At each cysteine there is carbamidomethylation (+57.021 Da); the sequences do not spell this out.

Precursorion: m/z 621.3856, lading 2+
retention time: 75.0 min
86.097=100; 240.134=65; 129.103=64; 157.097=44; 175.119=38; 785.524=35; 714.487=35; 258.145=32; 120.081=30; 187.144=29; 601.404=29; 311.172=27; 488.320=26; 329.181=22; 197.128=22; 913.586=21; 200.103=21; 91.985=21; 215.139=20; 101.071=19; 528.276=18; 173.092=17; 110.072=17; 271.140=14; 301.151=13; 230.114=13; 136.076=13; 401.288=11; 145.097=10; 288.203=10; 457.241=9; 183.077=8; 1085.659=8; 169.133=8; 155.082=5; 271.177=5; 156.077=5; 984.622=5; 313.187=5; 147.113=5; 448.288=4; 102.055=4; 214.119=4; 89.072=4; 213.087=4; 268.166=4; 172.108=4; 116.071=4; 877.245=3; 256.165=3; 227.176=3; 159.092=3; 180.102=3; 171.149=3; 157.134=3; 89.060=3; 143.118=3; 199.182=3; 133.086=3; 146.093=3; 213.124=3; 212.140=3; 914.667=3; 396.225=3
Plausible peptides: {"[+43.0058]-LTAQALLSLLR": "90%"}
Modified residues: carbamylation on the N-terminus; Chemical formula: C55H100N16O16; Theoretical neutral mass: 1240.7503 Da; Mass error: +5.1 ppm; Intensity explained: 74%; Bond coverage: 10 of 10; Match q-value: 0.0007; From protein: Sulfite reductase [NADPH] flavoprotein alpha-component (cysJ, A0ABD4QYL5); Protein's organism: Vibrio anguillarum; Neutral mass: 1240.757 Da
Identified fragments: 86.097 -> imm(L/I), 240.134 -> b(2)-H2O, 129.103 -> a(1), 157.097 -> b(1), 175.119 -> y(1), 785.524 -> y(7), 714.487 -> y(6), 258.145 -> b(2), 601.404 -> y(5), 311.172 -> b(3)-H2O, 488.320 -> y(4), 329.181 -> b(3), 913.586 -> y(8), 200.103 -> int AQ, 101.071 -> imm(Q), 528.276 -> b(5), 173.092 -> int TA, 271.140 -> int AQA, 301.151 -> int TAQ, 401.288 -> y(3), 145.097 -> int TA-CO, 288.203 -> y(2), 457.241 -> b(4), 1085.659 -> y(10), 155.082 -> int TA-H2O, 271.177 -> y(2)-NH3, 984.622 -> y(9), 313.187 -> int QAL, 448.288 -> y(8)-H2O^2+, 172.108 -> int AQ-CO, 227.176 -> int LL, 199.182 -> int LL-CO

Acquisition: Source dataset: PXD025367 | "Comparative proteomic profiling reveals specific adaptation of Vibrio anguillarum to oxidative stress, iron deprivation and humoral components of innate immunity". Biological source: Vibrio anguillarum. The proteins were cleaved with trypsin. Instrument and fragmentation method: Q Exactive, HCD.